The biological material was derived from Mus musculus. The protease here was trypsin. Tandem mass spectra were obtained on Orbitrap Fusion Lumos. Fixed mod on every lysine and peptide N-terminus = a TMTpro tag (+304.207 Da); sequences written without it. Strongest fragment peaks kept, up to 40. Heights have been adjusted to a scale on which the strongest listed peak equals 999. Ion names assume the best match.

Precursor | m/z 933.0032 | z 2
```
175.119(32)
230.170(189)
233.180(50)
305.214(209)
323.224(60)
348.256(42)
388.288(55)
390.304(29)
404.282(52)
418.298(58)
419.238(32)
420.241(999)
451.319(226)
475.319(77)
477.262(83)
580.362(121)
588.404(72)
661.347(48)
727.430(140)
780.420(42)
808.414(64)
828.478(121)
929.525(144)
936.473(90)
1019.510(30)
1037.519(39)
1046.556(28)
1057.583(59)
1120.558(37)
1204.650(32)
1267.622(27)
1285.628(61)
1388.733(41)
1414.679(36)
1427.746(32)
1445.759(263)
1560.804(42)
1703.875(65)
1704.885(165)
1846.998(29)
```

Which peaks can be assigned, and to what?
* 451.319 = y1
* 580.362 = y2
* 727.430 = y3
* 828.478 = y4
* 929.525 = y5
* 1057.583 = y6
* 1204.650 = y7
* 1388.733 = y9
* 1445.759 = y10
* 420.241 = b1
* 477.262 = b2
* 661.347 = b4
* 808.414 = b5
* 936.473 = b6
* 1037.519 = b7
* 1285.628 = b9
* 1414.679 = b10
* 1427.746 = y10-H2O
* 1019.510 = b7-H2O
* 1120.558 = b8-H2O
* 1267.622 = b9-H2O
* 780.420 = a5
* 305.214 = intact tag

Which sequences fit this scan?
N[+0.9840]GPSFQTTFEK 0.99

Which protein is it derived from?
Intermembrane lipid transfer protein VPS13C (Vps13c, Q8BX70), residues 1000 to 1010.

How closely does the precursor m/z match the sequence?
The deviation from the calculated m/z of 933.0005 is +2.9 ppm.

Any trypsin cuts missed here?
No missed cleavages.

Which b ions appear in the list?
b1, b2, b4, b5, b6, b7, b9 and b10.